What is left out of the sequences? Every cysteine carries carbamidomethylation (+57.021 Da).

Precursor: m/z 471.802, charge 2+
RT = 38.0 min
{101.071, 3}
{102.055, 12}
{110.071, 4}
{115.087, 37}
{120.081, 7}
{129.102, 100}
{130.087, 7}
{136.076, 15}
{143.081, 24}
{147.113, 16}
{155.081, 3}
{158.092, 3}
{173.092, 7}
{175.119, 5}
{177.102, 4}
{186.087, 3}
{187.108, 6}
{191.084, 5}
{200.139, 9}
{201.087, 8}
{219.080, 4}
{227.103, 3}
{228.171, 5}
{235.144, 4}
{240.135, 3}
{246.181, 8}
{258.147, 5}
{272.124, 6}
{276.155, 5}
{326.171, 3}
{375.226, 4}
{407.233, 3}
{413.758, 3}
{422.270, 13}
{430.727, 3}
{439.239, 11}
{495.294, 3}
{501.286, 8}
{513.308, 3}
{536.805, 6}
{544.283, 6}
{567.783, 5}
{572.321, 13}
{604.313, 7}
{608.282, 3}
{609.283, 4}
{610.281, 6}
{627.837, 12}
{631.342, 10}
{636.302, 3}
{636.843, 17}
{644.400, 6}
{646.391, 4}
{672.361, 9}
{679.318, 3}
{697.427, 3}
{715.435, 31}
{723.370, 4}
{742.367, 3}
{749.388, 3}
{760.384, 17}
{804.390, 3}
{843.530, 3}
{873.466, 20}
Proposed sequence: VKAGVVIEK
Estimated confidence: 45%
Alternatives: VKAGEVIVK (20%); VKAGEVLVK (20%)
Measured neutral mass: 941.589 Da
Peak assignments for the first candidate:
102.055  E immonium
129.102  y(1)-H2O
130.087  y(1)-NH3
147.113  y(1)
228.171  b(2)
258.147  y(2)-H2O
276.155  y(2)
413.758  y(8)-NH3²⁺
422.270  y(8)²⁺
644.400  y(6)
697.427  y(7)-H2O
715.435  y(7)
843.530  y(8)
Apparently also in the isolation window: AAEAAKIEGAQVEK, 3+, precursor 472.26. Ions: b(2) 143.081, b(3) 272.124, y(3) 375.226, y(6) 631.342, y(7) 760.384, y(8) 873.466

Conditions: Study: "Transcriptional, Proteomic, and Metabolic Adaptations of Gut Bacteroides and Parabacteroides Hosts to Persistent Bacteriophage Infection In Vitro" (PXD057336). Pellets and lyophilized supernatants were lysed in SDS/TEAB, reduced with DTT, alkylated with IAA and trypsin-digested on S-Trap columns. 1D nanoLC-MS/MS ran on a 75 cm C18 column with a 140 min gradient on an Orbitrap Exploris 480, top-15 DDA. Proteolysis was carried out with trypsin. Mass spectrometer Orbitrap Exploris 480, fragmentation HCD.